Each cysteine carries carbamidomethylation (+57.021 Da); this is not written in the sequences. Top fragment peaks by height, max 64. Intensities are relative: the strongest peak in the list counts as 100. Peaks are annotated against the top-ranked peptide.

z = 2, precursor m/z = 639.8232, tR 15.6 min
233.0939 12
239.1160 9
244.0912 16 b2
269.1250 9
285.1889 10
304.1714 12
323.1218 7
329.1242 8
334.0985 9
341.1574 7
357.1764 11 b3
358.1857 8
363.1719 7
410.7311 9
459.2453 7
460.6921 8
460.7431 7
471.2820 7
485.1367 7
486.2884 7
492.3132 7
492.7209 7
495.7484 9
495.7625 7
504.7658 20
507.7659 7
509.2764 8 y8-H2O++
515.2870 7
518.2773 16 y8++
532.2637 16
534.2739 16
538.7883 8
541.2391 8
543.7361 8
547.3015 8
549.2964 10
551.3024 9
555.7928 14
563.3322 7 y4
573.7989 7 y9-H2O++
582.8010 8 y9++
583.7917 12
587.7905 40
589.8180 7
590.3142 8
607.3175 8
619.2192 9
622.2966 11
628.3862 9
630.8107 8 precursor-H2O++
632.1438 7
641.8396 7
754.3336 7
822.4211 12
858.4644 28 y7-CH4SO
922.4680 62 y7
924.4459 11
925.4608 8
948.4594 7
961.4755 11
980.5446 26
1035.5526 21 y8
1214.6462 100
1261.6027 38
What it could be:
* NELTEEM(+15.99)LKR [very likely]
Calculated monoisotopic mass: 1277.6286 Da | Precursor error: +2.6 ppm | Explained intensity: 23% | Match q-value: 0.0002 | From protein: Peptidyl-prolyl cis-trans isomerase, hypothetical (BruAb1_0703, Q57E56) | Precursor neutral mass: 1277.632 Da

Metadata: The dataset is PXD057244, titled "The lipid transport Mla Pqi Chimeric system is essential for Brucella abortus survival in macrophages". The sample derives from Brucella abortus. Recorded for this sample: material: cell lysate; extract: Strep-tag affinity pull-down of MpcA (MagStrep XT beads). enzyme=trypsin. MS instrument: timsTOF Pro.